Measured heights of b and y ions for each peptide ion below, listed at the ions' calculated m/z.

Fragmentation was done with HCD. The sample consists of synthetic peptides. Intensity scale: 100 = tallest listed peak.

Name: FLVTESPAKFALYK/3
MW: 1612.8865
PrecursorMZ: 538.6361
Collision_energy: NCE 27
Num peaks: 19
147.113 3 y1
261.160 21 b2
310.176 3 y2
360.228 1 b3
423.260 1 y3
469.279 3 y8²⁺
494.297 1 y4
512.795 8 y9²⁺
577.316 5 y10²⁺
627.840 33 y11²⁺
641.366 1 y5
677.374 100 y12²⁺
733.916 12 y13²⁺
769.461 1 y6
840.498 1 y7
937.551 6 y8
1024.583 3 y9
1153.625 2 y10
1254.673 1 y11

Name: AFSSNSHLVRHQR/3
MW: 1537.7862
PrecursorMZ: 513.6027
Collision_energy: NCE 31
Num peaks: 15
175.119 2 y1
219.113 8 b2
303.178 1 y2
306.145 1 b3
348.207 1 y5²⁺
404.749 1 y6²⁺
440.236 1 y3
473.278 2 y7²⁺
507.220 1 b5
516.794 4 y8²⁺
573.816 6 y9²⁺
617.332 18 y10²⁺
660.848 100 y11²⁺
682.845 1 b12²⁺
734.382 7 y12²⁺

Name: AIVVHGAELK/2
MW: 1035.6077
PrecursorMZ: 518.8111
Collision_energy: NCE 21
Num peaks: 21
147.113 10 y1
185.128 40 b2
260.197 38 y2
284.197 41 b3
327.682 9 y6²⁺
377.216 23 y7²⁺
383.265 13 b4
389.239 2 y3
426.751 100 y8²⁺
445.758 1 b9²⁺
460.277 2 y4
483.293 10 y9²⁺
517.298 32 y5
520.324 17 b5
577.346 2 b6
648.383 3 b7
654.357 47 y6
753.425 39 y7
777.425 29 b8
852.494 38 y8
890.509 9 b9

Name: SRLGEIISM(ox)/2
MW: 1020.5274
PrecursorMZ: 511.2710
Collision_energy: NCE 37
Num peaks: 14
166.053 71 y1
244.140 4 b2
253.085 100 y2
272.148 1 b5²⁺
328.690 1 b6²⁺
357.224 1 b3
366.169 3 y3
414.246 3 b4
428.748 1 b8²⁺
479.253 1 y4
543.289 78 b5
656.373 54 b6
769.457 22 b7
856.489 6 b8

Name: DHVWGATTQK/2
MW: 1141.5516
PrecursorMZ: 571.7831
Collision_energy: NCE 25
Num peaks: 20
147.113 7 y1
253.093 100 b2
275.171 4 y2
352.162 75 b3
376.219 5 y3
384.177 1 b7²⁺
434.701 1 b8²⁺
445.740 1 y8²⁺
477.267 4 y4
514.270 19 y9²⁺
538.241 9 b4
548.304 3 y5
595.262 3 b5
605.325 27 y6
666.299 4 b6
767.347 2 b7
791.405 61 y7
868.395 1 b8
890.473 36 y8
996.453 2 b9

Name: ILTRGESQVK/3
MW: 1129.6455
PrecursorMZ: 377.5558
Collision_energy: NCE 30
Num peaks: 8
147.113 27 y1
227.175 4 b2
246.181 12 y2
402.222 2 y7²⁺
452.746 64 y8²⁺
461.272 3 y4
509.288 100 y9²⁺
647.336 4 y6

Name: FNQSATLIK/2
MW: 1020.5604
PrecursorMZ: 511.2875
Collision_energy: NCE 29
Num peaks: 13
147.113 45 y1
260.197 28 y2
262.119 63 b2
373.281 17 y3
380.732 4 y7²⁺
390.177 12 b3
437.753 9 y8²⁺
474.329 22 y4
477.209 1 b4
545.366 37 y5
632.398 98 y6
760.456 100 y7
874.499 45 y8

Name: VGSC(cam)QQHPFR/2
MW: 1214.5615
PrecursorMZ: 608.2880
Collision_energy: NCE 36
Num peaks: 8
175.119 100 y1
419.240 61 y3
556.299 32 y4
558.754 18 y9²⁺
684.358 19 y5
812.416 9 y6
972.447 7 y7
1116.500 6 y9

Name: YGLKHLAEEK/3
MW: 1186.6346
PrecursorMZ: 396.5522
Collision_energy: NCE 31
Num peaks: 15
147.113 63 y1
221.092 15 b2
276.155 47 y2
363.693 18 y6²⁺
392.229 9 b7²⁺
405.198 13 y3
427.740 25 y7²⁺
456.751 10 b8²⁺
476.235 76 y4
484.282 13 y8²⁺
512.793 100 y9²⁺
589.319 53 y5
599.330 10 b5
726.378 61 y6
854.473 19 y7

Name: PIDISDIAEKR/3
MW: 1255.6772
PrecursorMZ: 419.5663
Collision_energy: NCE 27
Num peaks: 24
152.111 1 y2²⁺
175.119 8 y1
211.144 17 b2
216.632 1 y3²⁺
252.150 16 y4²⁺
303.214 19 y2
308.692 49 y5²⁺
326.171 18 b3
366.206 4 y6²⁺
409.722 26 y7²⁺
432.257 29 y3
439.255 9 b4
466.264 22 y8²⁺
503.294 67 y4
523.777 100 y9²⁺
526.287 3 b5
580.320 48 y10²⁺
616.378 11 y5
641.314 37 b6
731.405 8 y6
754.398 2 b7
818.437 26 y7
931.521 2 y8
1046.548 2 y9

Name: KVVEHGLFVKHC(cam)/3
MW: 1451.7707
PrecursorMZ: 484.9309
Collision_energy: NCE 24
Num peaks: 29
179.048 45 y1
228.171 5 b2
272.139 2 y4²⁺
297.174 16 b5²⁺
316.107 25 y2
325.685 20 b6²⁺
345.673 11 y5²⁺
382.227 35 b7²⁺
402.215 6 y6²⁺
430.726 22 y7²⁺
444.202 9 y3
455.761 20 b8²⁺
499.255 19 y8²⁺
505.295 7 b9²⁺
543.271 20 y4
563.777 14 y9²⁺
569.343 8 b10²⁺
593.341 12 b5
613.311 91 y10²⁺
637.872 14 b11²⁺
650.362 7 b6
662.845 100 y11²⁺
690.339 41 y5
763.446 4 b7
803.423 6 y6
860.445 12 y7
910.515 3 b8
1009.583 6 b9
1137.678 2 b10

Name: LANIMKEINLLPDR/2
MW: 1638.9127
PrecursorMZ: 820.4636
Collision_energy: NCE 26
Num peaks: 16
175.119 43 y1
299.171 61 b3
387.199 100 y3
412.255 40 b4
500.283 40 y4
543.296 19 b5
613.367 11 y5
671.382 14 y11²⁺
671.391 14 b6
727.410 18 y6
728.403 52 y12²⁺
840.494 20 y7
969.536 77 y8
1097.631 71 y9
1228.672 74 y10
1253.729 40 b11

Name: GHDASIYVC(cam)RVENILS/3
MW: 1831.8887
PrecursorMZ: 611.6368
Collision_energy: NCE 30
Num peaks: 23
106.050 3 y1
110.071 8 imm(H)
195.088 22 b2
219.134 14 y2
310.115 14 b3
372.669 1 b7²⁺
381.152 12 b4
422.203 1 b8²⁺
468.184 9 b5
580.269 6 b10²⁺
581.268 17 b6
629.803 8 b11²⁺
694.325 25 b12²⁺
726.879 1 y12²⁺
744.331 13 b7
751.346 100 b13²⁺
807.888 28 b14²⁺
830.473 1 y7
864.430 1 b15²⁺
1003.430 1 b9
1258.600 1 b11
1387.642 1 b12
1501.685 2 b13

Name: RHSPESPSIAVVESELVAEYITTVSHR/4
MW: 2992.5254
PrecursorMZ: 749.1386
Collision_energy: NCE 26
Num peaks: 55
175.119 7 y1
294.167 3 b2
304.151 2 b5²⁺
312.178 2 y2
347.667 4 b6²⁺
350.690 1 y6²⁺
381.199 3 b3
396.193 2 b7²⁺
399.210 14 y3
439.709 24 b8²⁺
488.764 1 y8²⁺
496.251 27 b9²⁺
498.278 3 y4
531.770 100 b10²⁺
553.285 3 y9²⁺
581.304 36 b11²⁺
588.804 8 y10²⁺
599.326 7 y5
607.295 6 b5
611.651 3 y16³⁺
630.838 14 b12²⁺
638.338 7 y11²⁺
668.353 2 y18³⁺
673.344 2 b19³⁺
694.327 16 b6
694.880 9 y12²⁺
695.360 4 b13²⁺
700.374 23 y6
706.048 1 y19³⁺
738.876 3 b14²⁺
759.402 8 y13²⁺
767.409 5 y21³⁺
796.420 2 y22³⁺
802.918 27 y14²⁺
813.458 10 y7
859.939 3 b16²⁺
867.439 48 y15²⁺
871.785 2 y24³⁺
878.411 15 b8
909.473 3 b17²⁺
916.973 51 y16²⁺
966.507 30 y17²⁺
976.521 13 y8
991.496 11 b9
1002.026 28 y18²⁺
1058.568 4 y19²⁺
1062.533 17 b10
1102.084 3 y20²⁺
1105.564 10 y9
1150.610 1 y21²⁺
1161.601 9 b11
1176.601 22 y10
1260.670 1 b12
1275.669 7 y11
1388.753 2 y12